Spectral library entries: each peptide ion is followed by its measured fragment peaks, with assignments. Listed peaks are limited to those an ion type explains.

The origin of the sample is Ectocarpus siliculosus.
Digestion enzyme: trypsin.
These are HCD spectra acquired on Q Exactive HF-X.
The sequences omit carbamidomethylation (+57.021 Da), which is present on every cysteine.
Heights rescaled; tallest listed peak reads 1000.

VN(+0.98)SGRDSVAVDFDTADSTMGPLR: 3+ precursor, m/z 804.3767
(876.424 1000) "y8"
(887.423 857) "b9"
(947.462 650) "y9"
(761.399 600) "y7"
(1101.518 600) "b11"
(442.277 517) "y4"
(1048.510 513) "y10"
(986.490 466) "b10"
(1163.537 440) "y11"
(816.385 355) "b8"
(573.320 349) "y5"
(551.264 325) "b11^2+"
(674.369 289) "y6"
(175.120 251) "y1"
(444.216 213) "b9^2+"
(263.103 205) "int(DF)"
(1425.633 199) "y13"
(235.108 196) "int(DF-CO)"
(385.256 182) "y3"
(717.314 175) "b7"
(1363.613 159) "b13"
(1310.603 146) "y12"
(378.130 140) "int(DFD)"
(217.081 129) "int(DT)"
(682.307 120) "b13^2+"
(958.497 119) "a10"
(286.140 117) "int(AVD)"
(215.102 111) "b2"
(1145.531 106) "y11-H2O"
(1248.594 106) "b12"
(171.113 105) "int(VA)"
(1146.519 76) "y11-NH3"
(858.408 70) "y8-H2O"
(425.251 68) "y4-NH3"
(1030.504 67) "y10-H2O"
(173.092 67) "int(TA)"
Chance of being right: 0.98

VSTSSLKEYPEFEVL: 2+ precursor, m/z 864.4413
(120.081 1000) "F immonium"
(995.503 479) "b9"
(1221.600 384) "b11"
(277.118 379) "int(EF)"
(136.076 369) "Y immonium"
(231.170 350) "y2"
(503.211 335) "int(PEFE)"
(227.103 330) "int(PE)"
(201.123 207) "int(SL)"
(229.118 204) "int(EV)"
(1497.716 184) "b13"
(187.108 183) "b2"
(832.441 171) "b8"
(270.145 167) "b3-H2O"
(374.172 160) "int(PEF)"
(376.189 141) "int(FEV)"
(199.108 122) "int(PE-CO)"
(132.102 118) "y1"
(602.279 117) "int(PEFEV)"
(611.302 113) "b11^2+"
(733.377 108) "y6"
(183.113 106) "int(SL-H2O)"
(249.124 101) "int(EF-CO)"
(1368.679 101) "b12"
(684.837 95) "b12^2+"
(261.125 90) "int(YP)"
(159.113 84) "a2"
(233.129 83) "int(YP-CO)"
(213.160 79) "y2-H2O"
(896.446 77) "y7"
(749.361 75) "b13^2+"
(977.496 70) "b9-H2O"
(814.433 69) "b8-H2O"
(557.299 67) "b6-H2O"
(855.930 66) "parent-NH3^2+"
Chance of being right: 0.99

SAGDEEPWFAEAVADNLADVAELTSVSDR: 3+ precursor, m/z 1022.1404
(977.489 1000) "y9"
(1262.622 652) "y12"
(1191.585 576) "y11"
(906.452 556) "y8"
(664.326 518) "y6"
(563.278 444) "y5"
(777.409 389) "y7"
(377.178 332) "y3"
(589.209 316) "b6"
(1076.559 279) "y10"
(1019.410 230) "b9"
(1290.527 193) "b12"
(1389.595 171) "b13"
(1090.445 157) "b10"
(476.246 152) "y4"
(1219.489 145) "b11"
(571.197 130) "b6-H2O"
(702.323 117) "int(PWFAEA)"
(631.286 115) "int(PWFAE)"
(1675.811 112) "y16"
(331.124 93) "b4"
(414.200 91) "int(ADNL)"
(301.113 86) "int(ADN)"
(442.157 85) "b5-H2O"
(460.167 82) "b5"
(431.207 80) "int(PWF)"
(284.139 79) "int(PW)"
(1375.708 78) "y13"
(1604.775 78) "y15"
(290.146 60) "y2"
(1001.397 58) "b9-H2O"
(286.140 58) "int(VAD)"
(502.244 57) "int(PWFA)"
(959.473 55) "y9-H2O"
(1489.750 55) "y14"
(1371.589 51) "b13-H2O"
(300.154 51) "int(EAV)"
(1072.437 51) "b10-H2O"
(230.077 50) "int(DN)"
(888.442 49) "y8-H2O"
(1689.706 47) "b16"
(1272.527 47) "b12-H2O"
(854.328 43) "b8-H2O"
(1173.571 43) "y11-H2O"
(259.092 42) "int(EE)"
Chance of being right: 0.99